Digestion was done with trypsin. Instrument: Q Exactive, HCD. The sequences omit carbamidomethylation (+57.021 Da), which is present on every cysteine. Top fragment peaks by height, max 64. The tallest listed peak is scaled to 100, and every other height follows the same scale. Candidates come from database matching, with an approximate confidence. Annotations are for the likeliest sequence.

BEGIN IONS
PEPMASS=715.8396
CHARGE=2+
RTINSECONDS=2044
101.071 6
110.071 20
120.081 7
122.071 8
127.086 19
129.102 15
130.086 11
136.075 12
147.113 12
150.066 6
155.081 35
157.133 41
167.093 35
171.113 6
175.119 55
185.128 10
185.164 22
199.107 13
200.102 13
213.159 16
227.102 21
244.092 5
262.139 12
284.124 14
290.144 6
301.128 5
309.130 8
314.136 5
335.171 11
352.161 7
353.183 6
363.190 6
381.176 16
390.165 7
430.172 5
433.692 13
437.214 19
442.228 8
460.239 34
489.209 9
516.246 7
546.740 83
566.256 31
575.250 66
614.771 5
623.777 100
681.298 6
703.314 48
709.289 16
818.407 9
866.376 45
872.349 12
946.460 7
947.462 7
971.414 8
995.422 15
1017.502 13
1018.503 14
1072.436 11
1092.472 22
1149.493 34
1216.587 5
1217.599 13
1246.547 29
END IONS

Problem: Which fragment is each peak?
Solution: 110.071 [immonium H] | 120.081 [immonium F] | 127.086 [internal-PG-CO] | 136.075 [immonium Y] | 155.081 [internal-PG] | 157.133 [a2] | 175.119 [y1] | 185.128 [b2] | 199.107 [internal-PE-CO] | 227.102 [internal-PE] | 284.124 [internal-GPE] | 290.144 [y2] | 301.128 [internal-YH] | 381.176 [internal-PGPE] | 390.165 [internal-PEY] | 430.172 [internal-EYH] | 433.692 [y6++] | 437.214 [y3] | 489.209 [y7-H2O++] | 546.740 [y8++] | 566.256 [y4] | 575.250 [y9++] | 614.771 [y10-H2O++] | 623.777 [y10++] | 681.298 [internal-PGPEYH] | 703.314 [y5] | 866.376 [y6] | 995.422 [y7] | 1092.472 [y8] | 1149.493 [y9] | 1246.547 [y10]

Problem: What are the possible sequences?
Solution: ALPGPEYHEFDR [99%]

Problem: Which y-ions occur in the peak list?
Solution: y1, y2, y3, y4, y5, y6, y7, y8, y9 and y10.

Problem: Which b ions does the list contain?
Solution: b2.